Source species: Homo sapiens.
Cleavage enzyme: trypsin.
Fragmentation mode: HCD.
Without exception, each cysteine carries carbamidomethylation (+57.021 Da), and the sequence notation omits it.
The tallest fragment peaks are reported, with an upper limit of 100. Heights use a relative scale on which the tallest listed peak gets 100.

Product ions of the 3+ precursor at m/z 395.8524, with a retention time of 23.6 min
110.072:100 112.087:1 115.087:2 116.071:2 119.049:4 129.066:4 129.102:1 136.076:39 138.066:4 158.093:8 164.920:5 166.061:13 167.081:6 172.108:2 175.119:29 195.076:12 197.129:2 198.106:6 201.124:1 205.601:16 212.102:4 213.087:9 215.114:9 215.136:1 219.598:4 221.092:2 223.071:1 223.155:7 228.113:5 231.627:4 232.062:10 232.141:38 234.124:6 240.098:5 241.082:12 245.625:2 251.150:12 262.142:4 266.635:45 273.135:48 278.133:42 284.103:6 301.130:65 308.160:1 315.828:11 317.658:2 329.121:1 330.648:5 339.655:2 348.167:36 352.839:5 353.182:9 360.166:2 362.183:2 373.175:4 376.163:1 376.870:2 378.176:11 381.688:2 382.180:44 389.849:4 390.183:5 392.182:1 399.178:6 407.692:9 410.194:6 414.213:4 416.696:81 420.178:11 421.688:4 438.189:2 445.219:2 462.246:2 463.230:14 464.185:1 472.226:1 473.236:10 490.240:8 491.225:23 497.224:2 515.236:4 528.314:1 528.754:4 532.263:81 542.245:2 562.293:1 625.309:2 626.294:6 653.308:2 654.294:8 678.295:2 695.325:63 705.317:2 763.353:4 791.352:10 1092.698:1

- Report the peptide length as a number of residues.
  9 residues.

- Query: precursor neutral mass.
  1184.535 Da, obtained as 3 × (m/z − 1.00728).

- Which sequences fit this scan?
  {"[Gln->pyro-Glu]-QEIHYHYGR": "very strong, 99%"}

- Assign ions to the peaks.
  110.072: Imm-H, 112.087: Imm-R-NH3, 136.076: Imm-Y, 158.093: y1-NH3, 175.119: y1, 198.106: y3(2+), 213.087: a2, 215.114: y2-NH3, 221.092: YG internal, 223.071: b2-H2O, 223.155: IH-CO internal, 232.141: y2, 241.082: b2, 251.150: IH internal, 266.635: y4(2+), 273.135: HY-CO internal, 278.133: y6(3+), 301.130: HY internal, 315.828: y7(3+), 339.655: y5-NH3(2+), 348.167: y5(2+), 378.176: y3-NH3, 389.849: p-H2O(3+), 390.183: p-H2O(3+) 13C, 414.213: IHY internal, 416.696: y6(2+), 438.189: HYH internal, 463.230: a4, 473.236: y7(2+), 491.225: b4, 515.236: y4-NH3, 528.754: y8-H2O(2+), 532.263: y4, 626.294: a5, 654.294: b5, 678.295: y5-NH3, 695.325: y5, 763.353: a6, 791.352: b6